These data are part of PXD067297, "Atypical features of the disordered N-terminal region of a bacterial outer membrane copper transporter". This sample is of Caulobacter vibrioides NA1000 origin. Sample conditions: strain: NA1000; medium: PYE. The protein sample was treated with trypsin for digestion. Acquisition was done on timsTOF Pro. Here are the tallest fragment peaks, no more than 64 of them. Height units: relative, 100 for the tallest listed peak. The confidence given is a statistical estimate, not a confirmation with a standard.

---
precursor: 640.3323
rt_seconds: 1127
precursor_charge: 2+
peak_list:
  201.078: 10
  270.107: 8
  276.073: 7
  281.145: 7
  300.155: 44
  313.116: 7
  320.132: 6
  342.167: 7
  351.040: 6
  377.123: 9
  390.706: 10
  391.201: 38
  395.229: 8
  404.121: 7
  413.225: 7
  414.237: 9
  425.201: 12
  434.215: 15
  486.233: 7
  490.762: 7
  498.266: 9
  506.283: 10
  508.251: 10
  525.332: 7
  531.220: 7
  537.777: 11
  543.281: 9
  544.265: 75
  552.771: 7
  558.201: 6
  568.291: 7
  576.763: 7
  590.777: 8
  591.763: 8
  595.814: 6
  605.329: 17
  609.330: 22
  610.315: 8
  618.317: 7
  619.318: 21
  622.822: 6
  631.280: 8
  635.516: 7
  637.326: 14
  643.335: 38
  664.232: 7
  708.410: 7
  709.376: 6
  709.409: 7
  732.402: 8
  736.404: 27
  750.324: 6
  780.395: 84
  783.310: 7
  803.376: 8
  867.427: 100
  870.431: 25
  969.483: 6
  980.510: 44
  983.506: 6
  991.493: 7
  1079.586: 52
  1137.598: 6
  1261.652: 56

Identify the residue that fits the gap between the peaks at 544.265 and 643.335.
The two peaks differ by 99.070; this matches valine (V), residue mass 99.068.

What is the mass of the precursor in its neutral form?
1278.650 Da, calculated as (m/z − 1.00728) × 2.

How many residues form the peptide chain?
The peptide is 11 residues long.

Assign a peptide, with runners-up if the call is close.
AEVLSHVMTHR - 99%

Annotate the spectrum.
y3 +THR (413.225) | y4 +M (544.265) | y5 +V (643.335) | y6 +H (780.395) | y6++ (390.706) | y8 +LS (980.510) | y8++ (490.762) | y9 +V (1079.586) | b3 +AEV (300.155) | b6 +LSH (637.326) | b7 +V (736.404) | b8 +M (867.427) | b8++ (434.215) | y10-H2O++ (595.814) | b4-H2O (395.229) | b6-H2O (619.318)